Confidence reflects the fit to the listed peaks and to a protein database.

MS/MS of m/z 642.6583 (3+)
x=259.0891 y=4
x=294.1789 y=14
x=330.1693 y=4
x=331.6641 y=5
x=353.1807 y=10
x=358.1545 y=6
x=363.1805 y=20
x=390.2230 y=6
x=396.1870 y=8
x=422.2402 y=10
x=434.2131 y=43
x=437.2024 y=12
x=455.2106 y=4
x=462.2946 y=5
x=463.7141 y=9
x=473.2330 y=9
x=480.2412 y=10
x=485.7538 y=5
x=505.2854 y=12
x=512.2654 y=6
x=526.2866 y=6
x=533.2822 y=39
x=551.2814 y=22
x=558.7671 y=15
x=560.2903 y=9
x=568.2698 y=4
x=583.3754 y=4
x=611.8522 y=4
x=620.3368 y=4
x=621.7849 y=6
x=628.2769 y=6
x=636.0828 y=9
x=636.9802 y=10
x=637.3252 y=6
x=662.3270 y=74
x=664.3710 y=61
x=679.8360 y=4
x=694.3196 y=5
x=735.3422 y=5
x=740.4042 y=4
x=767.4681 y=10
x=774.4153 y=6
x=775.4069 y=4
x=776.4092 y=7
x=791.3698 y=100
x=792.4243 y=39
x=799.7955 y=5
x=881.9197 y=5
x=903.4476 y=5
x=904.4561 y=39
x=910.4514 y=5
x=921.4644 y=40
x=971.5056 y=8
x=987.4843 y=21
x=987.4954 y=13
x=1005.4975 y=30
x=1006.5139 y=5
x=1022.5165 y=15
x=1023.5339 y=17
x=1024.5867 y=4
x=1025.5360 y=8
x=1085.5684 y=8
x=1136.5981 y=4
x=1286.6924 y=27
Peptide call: [Delta:H(2)C(2)]-HAQAVEELTEQLEQFK (prob. 0.80)
Annotation:
- 294.18: y2
- 422.24: y3
- 551.28: y4
- 664.37: y5
- 792.42: y6
- 921.46: y7
- 1022.52: y8
- 363.18: b3
- 434.21: b4
- 533.28: b5
- 662.33: b6
- 331.66: b6(2+)
- 791.37: b7
- 396.19: b7(2+)
- 904.46: b8
- 1005.50: b9
- 774.42: y6-H2O
- 775.41: y6-NH3
- 903.45: y7-H2O
- 987.48: b9-H2O
- 558.77: b10-H2O(2+)
- 679.84: b12-NH3(2+)
- 881.92: b15-NH3(2+)
- 505.29: a5
- 636.98: parent-NH3(3+)

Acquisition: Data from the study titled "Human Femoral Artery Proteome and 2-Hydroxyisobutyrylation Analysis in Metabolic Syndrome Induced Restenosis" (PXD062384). Taxon: Homo sapiens. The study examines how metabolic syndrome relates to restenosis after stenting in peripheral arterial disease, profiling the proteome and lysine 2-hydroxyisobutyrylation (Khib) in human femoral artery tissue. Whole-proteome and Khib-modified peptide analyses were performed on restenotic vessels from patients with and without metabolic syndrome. Tissue ground in liquid nitrogen, lysed in Triton X-100 buffer with protease inhibitors, acetone precipitated, trypsin digested, reduced and alkylated, desalted on Strata X SPE; Khib peptide enrichment for the modification analysis; timsTOF Pro LC-MS/MS. Cleaved with trypsin. Analysis was carried out on timsTOF Pro. Fragments with a clear isotope pattern were recalculated as singly charged ions.